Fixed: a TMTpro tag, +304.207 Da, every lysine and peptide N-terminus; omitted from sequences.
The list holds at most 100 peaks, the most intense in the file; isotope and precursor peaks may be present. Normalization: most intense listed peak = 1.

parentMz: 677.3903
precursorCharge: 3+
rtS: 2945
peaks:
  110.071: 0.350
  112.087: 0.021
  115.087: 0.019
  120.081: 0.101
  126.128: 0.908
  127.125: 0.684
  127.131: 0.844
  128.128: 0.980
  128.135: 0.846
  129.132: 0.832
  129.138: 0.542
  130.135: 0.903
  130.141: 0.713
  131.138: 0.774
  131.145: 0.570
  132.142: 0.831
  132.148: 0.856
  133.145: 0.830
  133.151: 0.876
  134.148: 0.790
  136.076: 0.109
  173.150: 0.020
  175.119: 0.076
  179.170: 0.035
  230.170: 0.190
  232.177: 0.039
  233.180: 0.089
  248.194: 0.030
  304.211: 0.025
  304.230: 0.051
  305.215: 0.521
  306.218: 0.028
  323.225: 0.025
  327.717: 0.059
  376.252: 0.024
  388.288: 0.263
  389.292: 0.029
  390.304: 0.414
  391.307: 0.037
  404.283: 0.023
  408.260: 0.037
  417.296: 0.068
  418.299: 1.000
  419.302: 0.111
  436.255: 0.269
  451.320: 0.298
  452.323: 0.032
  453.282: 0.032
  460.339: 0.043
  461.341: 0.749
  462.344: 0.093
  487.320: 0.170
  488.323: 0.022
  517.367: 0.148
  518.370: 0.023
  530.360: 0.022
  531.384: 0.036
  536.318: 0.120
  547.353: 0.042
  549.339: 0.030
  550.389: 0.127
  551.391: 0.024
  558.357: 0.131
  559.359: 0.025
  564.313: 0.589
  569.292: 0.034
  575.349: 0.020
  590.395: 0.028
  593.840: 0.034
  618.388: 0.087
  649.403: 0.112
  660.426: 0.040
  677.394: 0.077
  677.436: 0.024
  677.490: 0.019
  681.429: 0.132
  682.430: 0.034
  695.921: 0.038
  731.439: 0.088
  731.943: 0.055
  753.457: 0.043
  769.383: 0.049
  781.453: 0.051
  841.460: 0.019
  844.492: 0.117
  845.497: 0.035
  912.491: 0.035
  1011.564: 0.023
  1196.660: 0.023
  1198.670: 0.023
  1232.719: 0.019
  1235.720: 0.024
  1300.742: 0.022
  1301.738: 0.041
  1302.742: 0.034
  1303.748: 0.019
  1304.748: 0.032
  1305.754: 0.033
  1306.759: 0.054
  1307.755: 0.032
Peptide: IC(triox)ANKYMVK
Est. probability: 90%
Next best: none
PTMs: trioxidation on C2
Chemical formula: C71[13C]21H155N15[15N]6O24S2
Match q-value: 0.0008
Neutral mass: 2029.149 Da
Fragment annotation: 126.128 reporter ion; 127.125 reporter ion; 127.131 reporter ion; 128.128 reporter ion; 128.135 reporter ion; 129.132 reporter ion; 129.138 reporter ion; 130.135 reporter ion; 130.141 reporter ion; 131.138 reporter ion; 131.145 reporter ion; 132.142 reporter ion; 132.148 reporter ion; 133.145 reporter ion; 133.151 reporter ion; 134.148 reporter ion; 136.076 imm(Y); 305.215 cleaved tag; 306.218 cleaved tag isotope; 390.304 a1; 391.307 a1 isotope; 418.299 b1; 419.302 b1 isotope; 451.320 y1; 452.323 y1 isotope; 550.389 y2; 551.391 y2 isotope; 569.292 b2; 593.840 b5(2+); 618.388 int(ANK); 677.394 p(3+); 681.429 y3; 682.430 y3 isotope; 695.921 y6(2+); 731.439 y7(2+); 731.943 y7(2+) isotope; 769.383 int(C(triox)ANK); 781.453 int(ANKY); 841.460 int(NKYM); 844.492 y4; 845.497 y4 isotope

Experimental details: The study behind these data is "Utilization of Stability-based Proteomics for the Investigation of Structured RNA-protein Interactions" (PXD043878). Taxonomy: Homo sapiens. The sample: strain: LNCaP; material: nuclear lysate. Digestion enzyme: trypsin. Measured on Orbitrap Exploris 480 (HCD).